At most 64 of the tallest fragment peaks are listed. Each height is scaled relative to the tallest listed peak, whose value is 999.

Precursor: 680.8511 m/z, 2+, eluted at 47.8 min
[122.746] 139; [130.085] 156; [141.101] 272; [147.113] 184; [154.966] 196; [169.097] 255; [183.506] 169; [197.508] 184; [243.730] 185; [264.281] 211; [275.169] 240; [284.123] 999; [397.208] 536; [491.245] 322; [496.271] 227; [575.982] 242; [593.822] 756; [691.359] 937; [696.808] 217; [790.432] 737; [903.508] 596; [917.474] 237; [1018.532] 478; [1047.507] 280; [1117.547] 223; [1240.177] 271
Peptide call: SSPADLVTVTDQK
Confidence: 0.99
Mods: none
Formula: C57H97N15O23
Theoretical neutral mass: 1359.6882 Da
Share of listed intensity explained: 72%
Bond coverage: 8 of 12
From protein: Inositol monophosphatase 1 (Impa1, O55023)
Location: 37-49
Taxon: Mus musculus
Neutral mass: 1359.688 Da
Order not fixed by the main ion series: P3-A4, T8-V9, T10-D11
Peak labels: 130.09: y1-NH3, 141.10: internal PA-CO, 147.11: y1, 169.10: internal PA, 275.17: y2, 284.12: internal PAD, 397.21: internal PADL, 491.25: y4, 496.27: internal PADLV, 593.82: y11 2+, 691.36: y6, 790.43: y7, 903.51: y8, 1018.53: y9

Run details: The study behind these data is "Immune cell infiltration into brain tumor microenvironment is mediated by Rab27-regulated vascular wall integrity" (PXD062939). Sampled organism(s): Mus musculus. The study asks how the small GTPase Rab27 shapes brain vascular integrity and immune cell entry into brain tumors. CD31-positive endothelial cells were sorted from brains of Rab27a/b double heterozygous and double knockout mice, from normal brain and from GL261 glioma tumors, and compared by label-free proteomics. Sample details: genotype: Rab27a/b double heterozygous; time: 3 months of age. The proteins were cleaved with trypsin. Mass spectrometer used: Orbitrap Fusion.